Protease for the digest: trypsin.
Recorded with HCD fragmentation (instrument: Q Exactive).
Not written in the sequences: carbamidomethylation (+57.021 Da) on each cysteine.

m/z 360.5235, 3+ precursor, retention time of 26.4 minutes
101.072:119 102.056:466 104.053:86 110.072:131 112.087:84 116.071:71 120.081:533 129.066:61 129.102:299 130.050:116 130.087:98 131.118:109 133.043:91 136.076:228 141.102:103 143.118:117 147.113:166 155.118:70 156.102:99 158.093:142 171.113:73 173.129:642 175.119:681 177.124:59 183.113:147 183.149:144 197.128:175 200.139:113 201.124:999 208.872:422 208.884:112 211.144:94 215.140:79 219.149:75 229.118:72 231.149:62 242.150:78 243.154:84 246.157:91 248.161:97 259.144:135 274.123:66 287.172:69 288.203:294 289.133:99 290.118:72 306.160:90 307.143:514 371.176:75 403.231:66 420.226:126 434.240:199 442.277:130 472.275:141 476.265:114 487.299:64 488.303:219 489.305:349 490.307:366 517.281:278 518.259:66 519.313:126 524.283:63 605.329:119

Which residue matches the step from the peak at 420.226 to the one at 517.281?
The residue matching the gap of 97.055 is proline (P), residue mass 97.053.

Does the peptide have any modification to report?
Modifications to report: none.

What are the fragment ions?
y1 = 147.113, y2 = 307.143, y3 = 420.226, y4 = 517.281, y4++ = 259.144, b2 = 200.139, b3 = 287.172, b4 = 434.240, y1-H2O = 129.102, y1-NH3 = 130.087, y2-H2O = 289.133, y2-NH3 = 290.118, b2-NH3 = 183.113, PLC internal = 371.176, E immonium = 102.056, F immonium = 120.081, C(cam) immonium = 133.043

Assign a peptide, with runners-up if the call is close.
KASFEPLCK
Match probability: 0.99
Other contenders: none close

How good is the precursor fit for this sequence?
The expected m/z is 360.5233, making the error +0.5 ppm.

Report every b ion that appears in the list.
b2, b3 and b4.

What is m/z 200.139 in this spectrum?
Peak m/z 200.139 -> b2: the first 2 residues (KA), charge 1+.

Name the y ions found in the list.
y1, y2, y3 and y4.